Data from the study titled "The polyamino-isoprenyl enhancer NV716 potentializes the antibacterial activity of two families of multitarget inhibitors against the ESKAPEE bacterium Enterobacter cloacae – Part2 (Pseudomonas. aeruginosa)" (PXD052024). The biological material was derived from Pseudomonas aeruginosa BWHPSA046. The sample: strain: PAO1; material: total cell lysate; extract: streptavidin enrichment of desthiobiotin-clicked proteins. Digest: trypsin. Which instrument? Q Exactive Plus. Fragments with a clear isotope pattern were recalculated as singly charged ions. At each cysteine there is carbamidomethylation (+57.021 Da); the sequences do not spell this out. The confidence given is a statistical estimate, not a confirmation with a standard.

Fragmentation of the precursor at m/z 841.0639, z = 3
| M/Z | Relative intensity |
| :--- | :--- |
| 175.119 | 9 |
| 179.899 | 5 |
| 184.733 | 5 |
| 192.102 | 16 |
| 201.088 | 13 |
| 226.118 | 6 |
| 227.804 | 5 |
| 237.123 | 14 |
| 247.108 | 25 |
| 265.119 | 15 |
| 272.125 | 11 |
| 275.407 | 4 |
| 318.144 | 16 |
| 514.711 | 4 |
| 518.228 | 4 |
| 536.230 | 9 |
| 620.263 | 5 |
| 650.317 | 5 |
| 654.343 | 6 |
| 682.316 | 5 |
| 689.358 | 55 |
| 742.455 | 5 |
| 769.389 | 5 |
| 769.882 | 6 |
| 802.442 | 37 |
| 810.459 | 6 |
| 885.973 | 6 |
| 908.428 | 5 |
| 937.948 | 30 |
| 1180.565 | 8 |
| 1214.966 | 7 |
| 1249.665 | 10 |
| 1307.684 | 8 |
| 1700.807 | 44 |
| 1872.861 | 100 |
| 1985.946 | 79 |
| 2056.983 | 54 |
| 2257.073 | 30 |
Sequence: YTAEALGDYCAGPNHVLPTSGTAR
Est. probability: 90%
Competing matches: none in contention
Formula: C108H165N31O37S | Monoisotopic mass: 2520.1703 Da | Explained intensity: 80% | Source protein: Histidinol dehydrogenase (hisD, Q9HVW9)
Fragment ions: 1872.861 y18; 1985.946 y19; 689.358 y7; 2056.983 y20; 1700.807 y16; 802.442 y8; 2257.073 y22; 247.108 b2-H2O; 318.144 b3-H2O; 265.119 b2; 237.123 a2; 201.088 int. AE; 272.125 int. AEA; 1249.665 y12; 536.230 b5; 175.119 y1; 226.118 int. AGP; 908.428 y17++; 769.389 y15++; 518.228 b5-H2O